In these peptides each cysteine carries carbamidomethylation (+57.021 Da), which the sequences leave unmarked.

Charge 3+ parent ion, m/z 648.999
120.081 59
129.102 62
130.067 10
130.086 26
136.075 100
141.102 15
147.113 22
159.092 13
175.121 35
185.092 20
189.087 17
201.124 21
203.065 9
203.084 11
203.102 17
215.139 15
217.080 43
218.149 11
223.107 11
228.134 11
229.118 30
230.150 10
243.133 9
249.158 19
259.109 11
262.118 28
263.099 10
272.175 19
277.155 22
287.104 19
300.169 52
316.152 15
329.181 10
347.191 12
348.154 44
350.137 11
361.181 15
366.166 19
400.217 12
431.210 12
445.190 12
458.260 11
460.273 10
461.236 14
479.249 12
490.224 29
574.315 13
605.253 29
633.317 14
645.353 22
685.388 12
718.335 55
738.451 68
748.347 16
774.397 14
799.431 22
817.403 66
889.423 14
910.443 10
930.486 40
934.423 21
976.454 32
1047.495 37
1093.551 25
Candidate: TKDLLNNVASDEANLEAK - firm
Modified residues: none
Elemental formula: C81H137N23O32
Theoretical neutral mass: 1943.9800 Da
Bonds covered: 14 of 17
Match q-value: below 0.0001
Protein's organism: Mus musculus
Precursor neutral mass: 1943.975 Da
Stretches of unproven order: T1-K2, D3-L4, L5-N6
Explained peaks: 129.102 y1-H2O, 130.086 y1-NH3, 147.113 y1, 201.124 y2-NH3, 218.149 y2, 230.150 b2, 329.181 y3-H2O, 347.191 y3, 400.217 b7++, 458.260 b4, 460.273 y4, 574.315 y5, 645.353 y6, 685.388 b6, 774.397 y7, 799.431 b7, 889.423 y8, 976.454 y9, 1047.495 y10

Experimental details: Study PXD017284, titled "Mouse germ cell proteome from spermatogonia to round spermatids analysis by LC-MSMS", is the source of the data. The sample material stems from Mus musculus. Recorded for this sample: material: male germ cells; time: round spermatids; fraction: fraction 1. Protease: trypsin. Instrument used: Q Exactive HF. Fragmentation used: HCD.